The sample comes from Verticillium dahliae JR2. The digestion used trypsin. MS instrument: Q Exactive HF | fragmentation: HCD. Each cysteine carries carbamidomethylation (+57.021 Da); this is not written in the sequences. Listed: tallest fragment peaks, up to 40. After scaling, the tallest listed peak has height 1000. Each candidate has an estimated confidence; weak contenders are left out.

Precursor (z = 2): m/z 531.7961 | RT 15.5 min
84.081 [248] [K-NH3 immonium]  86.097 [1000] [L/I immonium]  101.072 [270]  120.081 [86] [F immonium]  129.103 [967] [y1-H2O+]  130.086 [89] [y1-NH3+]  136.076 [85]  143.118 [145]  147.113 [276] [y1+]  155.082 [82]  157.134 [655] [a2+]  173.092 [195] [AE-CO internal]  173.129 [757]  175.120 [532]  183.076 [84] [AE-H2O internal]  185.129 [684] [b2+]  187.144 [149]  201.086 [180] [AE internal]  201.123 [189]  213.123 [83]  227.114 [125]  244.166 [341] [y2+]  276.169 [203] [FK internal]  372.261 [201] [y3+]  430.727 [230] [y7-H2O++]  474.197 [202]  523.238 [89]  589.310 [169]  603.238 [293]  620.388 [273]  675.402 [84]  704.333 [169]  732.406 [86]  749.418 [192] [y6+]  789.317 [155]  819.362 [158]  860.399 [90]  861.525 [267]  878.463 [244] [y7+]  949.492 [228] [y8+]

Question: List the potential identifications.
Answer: LAEETFKPK
Estimated confidence: 99%

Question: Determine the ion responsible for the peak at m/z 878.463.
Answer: Peak at m/z 878.463, assigned y7+: the last 7 residues (EETFKPK), charge 1+.